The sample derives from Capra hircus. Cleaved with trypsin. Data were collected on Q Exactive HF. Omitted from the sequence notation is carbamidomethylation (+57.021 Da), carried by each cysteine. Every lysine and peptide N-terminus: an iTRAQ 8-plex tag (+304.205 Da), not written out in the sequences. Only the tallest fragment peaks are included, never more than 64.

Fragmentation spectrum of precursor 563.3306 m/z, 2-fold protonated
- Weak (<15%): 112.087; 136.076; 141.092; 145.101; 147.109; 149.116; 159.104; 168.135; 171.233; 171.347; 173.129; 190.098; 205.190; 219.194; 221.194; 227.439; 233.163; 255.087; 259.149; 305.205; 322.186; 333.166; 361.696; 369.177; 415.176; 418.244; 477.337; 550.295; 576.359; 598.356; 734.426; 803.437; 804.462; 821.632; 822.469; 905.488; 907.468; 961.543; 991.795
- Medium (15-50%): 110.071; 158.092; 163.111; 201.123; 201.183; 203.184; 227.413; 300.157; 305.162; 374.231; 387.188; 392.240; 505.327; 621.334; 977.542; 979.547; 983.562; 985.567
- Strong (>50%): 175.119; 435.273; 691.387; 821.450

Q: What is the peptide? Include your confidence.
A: SLADLFR
P(correct): 99%
Lower-ranked matches: n/a

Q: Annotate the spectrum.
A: 112.087: imm R-NH3; 158.092: y1-NH3; 175.119: y1; 300.157: int LAD; 305.162: y2-NH3; 322.186: y2; 392.240: b1; 418.244: y3-NH3; 435.273: y3; 477.337: a2; 505.327: b2; 550.295: y4; 576.359: b3; 621.334: y5; 691.387: b4; 734.426: y6; 804.462: b5

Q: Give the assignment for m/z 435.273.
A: m/z 435.273 = y3; the last 3 residues (LFR), charge 1+.

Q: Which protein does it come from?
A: Transforming acidic coiled-coil containing protein 2 (TACC2, A0A452EFQ7), residues 2787 to 2793 (other genes whose proteins hold it: 9).

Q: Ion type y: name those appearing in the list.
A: y1, y2, y3, y4, y5 and y6.

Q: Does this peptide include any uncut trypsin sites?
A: No.